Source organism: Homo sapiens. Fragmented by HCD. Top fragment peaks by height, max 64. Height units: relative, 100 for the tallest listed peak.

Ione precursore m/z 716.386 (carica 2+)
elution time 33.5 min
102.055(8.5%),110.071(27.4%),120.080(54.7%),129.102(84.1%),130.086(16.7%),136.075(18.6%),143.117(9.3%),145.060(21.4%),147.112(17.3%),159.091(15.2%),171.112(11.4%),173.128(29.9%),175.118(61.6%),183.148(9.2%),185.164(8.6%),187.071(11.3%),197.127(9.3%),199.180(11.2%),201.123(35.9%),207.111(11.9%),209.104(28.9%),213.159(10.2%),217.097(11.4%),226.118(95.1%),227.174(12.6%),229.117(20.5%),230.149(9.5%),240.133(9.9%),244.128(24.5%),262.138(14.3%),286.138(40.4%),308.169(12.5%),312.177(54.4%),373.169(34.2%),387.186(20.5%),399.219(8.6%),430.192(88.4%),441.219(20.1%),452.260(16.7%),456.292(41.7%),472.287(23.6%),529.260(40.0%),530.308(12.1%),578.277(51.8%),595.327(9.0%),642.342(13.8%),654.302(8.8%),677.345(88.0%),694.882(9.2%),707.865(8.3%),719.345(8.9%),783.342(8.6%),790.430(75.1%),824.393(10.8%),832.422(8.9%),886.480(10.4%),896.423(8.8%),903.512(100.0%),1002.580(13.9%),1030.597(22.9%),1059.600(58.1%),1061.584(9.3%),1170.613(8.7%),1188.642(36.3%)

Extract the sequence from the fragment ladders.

The precursor at m/z 716.386 with charge 2+ has a neutral mass of 1430.757 Da.

The y series is read from the C-terminus and starts from water plus a proton (19.018):
y1 175.118: +156.100 = R
y2 312.177: +137.059 = H
y3 441.219: +129.042 = E
y4 578.277: +137.058 = H
y5 677.345: +99.068 = V
y6 790.430: +113.085 = L/I
y7 903.512: +113.082 = L/I
y8 1002.580: +99.068 = V
y9 1059.600: +57.020 = G
y10 1188.642: +129.042 = E
Subtract the last y ion from the whole peptide (MH+): 243.12 = tentatively D + K, or R + S, order unknown

b series from the N-terminal end, starting value H+ (1.007):
b(n) 145.060: +144.053 = tentatively G + S, order unknown
b(n) 244.128: +99.068 = V
b(n) 373.169: +129.041 = E
b(n) 430.192: +57.023 = G
b(n) 529.260: +99.068 = V
b(n) 642.342: +113.082 = L/I

The steps fix [144.053]VEGVLLVHEHR, where a mass stands for residues that they leave open. Any L could be I.

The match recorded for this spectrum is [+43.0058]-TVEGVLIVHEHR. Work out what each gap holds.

144.053 Da is [+43.0058]-T, whose residues add up to 144.053.
Whole peptide: calculated 1430.763 Da, measured 1430.757.

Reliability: near certain
Labelled peaks:
mz,ion
903.512,y7
226.118,b2-H2O
430.192,b4
677.345,y5
790.430,y6
175.118,y1
1059.600,y9
312.177,y2
578.277,y4
286.138,internal VEG
529.260,b5
1188.642,y10
201.123,internal VE-CO
373.169,b3
110.071,immonium H
244.128,b2
145.060,b1
229.117,internal VE
441.219,y3
452.260,y7++
1002.580,y8
642.342,b6
227.174,internal LI
530.308,y9++
187.071,internal EG
199.180,internal LI-CO
886.480,y7-NH3
213.159,internal VL
399.219,internal EGVL
185.164,internal VL-CO
102.055,immonium E